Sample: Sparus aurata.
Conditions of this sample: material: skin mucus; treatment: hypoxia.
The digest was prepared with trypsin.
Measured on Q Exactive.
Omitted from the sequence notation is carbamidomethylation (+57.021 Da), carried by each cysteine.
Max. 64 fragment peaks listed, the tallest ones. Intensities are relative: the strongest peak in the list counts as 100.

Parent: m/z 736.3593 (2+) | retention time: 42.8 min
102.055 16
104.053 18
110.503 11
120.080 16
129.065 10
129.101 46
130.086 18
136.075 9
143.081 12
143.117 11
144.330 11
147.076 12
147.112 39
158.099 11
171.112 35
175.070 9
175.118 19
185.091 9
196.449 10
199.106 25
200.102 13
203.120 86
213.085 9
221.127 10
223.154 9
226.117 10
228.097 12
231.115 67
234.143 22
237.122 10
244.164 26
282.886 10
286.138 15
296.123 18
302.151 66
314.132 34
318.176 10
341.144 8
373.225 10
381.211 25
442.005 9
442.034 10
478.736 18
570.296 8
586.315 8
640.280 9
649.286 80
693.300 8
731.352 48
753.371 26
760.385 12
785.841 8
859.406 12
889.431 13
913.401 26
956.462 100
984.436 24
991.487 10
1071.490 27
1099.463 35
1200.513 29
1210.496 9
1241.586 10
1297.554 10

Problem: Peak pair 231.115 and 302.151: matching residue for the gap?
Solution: The distance between the peaks is 71.036, which fits the residue mass of alanine (A), 71.037.

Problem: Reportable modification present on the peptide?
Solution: No modifications to list.

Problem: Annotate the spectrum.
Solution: 102.06 is imm(E) | 104.05 is imm(M) | 129.10 is y1-H2O | 130.09 is y1-NH3 | 147.11 is y1 | 203.12 is a2 | 226.12 is internal-PGA | 231.12 is b2 | 286.14 is internal-AVD | 302.15 is b3 | 341.14 is internal-DPGA | 478.74 is y9^2 | 731.35 is y6 | 859.41 is y8 | 956.46 is y9 | 1071.49 is y10 | 1241.59 is y12

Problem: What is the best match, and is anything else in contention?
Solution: MVAVDPGAPTEQEK (high, 99%)